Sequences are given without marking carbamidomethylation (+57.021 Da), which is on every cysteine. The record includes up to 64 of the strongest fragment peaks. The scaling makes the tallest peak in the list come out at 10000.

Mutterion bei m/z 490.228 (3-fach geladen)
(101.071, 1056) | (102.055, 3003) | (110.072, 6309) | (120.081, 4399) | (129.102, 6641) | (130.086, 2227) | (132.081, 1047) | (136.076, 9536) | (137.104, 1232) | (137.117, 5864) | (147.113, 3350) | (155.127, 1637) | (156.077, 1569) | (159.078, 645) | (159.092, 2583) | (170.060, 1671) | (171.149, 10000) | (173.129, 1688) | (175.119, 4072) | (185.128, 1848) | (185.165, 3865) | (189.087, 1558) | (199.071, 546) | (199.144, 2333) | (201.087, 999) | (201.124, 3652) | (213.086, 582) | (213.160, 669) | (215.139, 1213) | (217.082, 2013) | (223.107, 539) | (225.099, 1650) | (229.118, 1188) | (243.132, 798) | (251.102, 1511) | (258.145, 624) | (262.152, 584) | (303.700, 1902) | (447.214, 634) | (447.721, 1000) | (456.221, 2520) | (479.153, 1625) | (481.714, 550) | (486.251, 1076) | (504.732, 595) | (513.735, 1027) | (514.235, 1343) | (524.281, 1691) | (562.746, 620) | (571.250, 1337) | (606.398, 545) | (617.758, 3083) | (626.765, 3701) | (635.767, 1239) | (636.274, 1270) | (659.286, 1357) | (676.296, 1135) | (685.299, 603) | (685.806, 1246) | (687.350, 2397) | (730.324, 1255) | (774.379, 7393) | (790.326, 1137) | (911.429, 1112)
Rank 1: VVEDN[+0.9840]HSYYVSR, 99%
Mods: deamidation on N5 | Backbone bonds with an ion: 10 of 11 | Protein's organism: Homo sapiens | Neutral mass: 1467.662 Da | Residues whose order the peaks leave open: Y9-V10
Fragment ions: 102.055: immonium E | 110.072: immonium H | 136.076: immonium Y | 171.149: a2 | 175.119: y1 | 199.144: b2 | 201.124: int(VE-CO) | 223.107: int(SY-CO) | 225.099: int(HS) | 229.118: int(VE) | 251.102: int(SY) | 262.152: y2 | 447.214: y7-H2O^2 | 456.221: y7^2 | 504.732: y8-H2O^2 | 513.735: y8^2 | 524.281: y4 | 571.250: y9^2 | 626.765: y10-H2O^2 | 635.767: y10^2 | 636.274: y10^2+i | 676.296: y11-H2O^2 | 685.299: y11^2 | 687.350: y5 | 774.379: y6 | 911.429: y7

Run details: Species: Homo sapiens. Sample conditions: material: prostate tissue, formalin-fixed paraffin-embedded; method: Super-SILAC spike-in standard, SAX fractionation, Q Exactive; extract: whole cell protein extract, FASP digest. Digestion of the proteins employed trypsin. Precursor fragmentation: HCD.